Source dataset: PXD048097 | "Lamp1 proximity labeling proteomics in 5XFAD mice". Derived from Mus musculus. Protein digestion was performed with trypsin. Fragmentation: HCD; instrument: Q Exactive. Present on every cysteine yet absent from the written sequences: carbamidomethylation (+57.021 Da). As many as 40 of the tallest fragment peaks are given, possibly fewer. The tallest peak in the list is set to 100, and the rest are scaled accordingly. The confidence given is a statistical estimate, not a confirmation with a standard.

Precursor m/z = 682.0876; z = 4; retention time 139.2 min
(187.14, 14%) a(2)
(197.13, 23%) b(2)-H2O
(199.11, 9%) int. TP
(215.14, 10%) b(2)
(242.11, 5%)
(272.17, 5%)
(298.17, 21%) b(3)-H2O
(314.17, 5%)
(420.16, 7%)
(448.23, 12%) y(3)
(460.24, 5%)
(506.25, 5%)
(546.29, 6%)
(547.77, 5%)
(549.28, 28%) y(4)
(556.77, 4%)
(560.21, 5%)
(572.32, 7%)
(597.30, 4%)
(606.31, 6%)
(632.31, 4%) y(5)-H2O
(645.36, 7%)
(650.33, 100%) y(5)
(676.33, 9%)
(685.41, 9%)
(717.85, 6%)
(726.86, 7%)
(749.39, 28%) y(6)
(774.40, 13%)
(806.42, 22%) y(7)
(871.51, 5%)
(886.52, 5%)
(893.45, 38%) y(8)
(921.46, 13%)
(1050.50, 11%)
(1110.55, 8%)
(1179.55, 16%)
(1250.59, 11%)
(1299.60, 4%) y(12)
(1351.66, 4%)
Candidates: {"LTTPTYGDLNHLVSATM[+15.9949]SGVTTCLR at M+1": "75%", "LTTPTYGDLN[+0.9840]HLVSATM[+15.9949]SGVTTCLR": "15%"}
The 1 Da shift has two readings: isotope or deamidation.
Precursor neutral mass: 2724.321 Da (M+1 peak)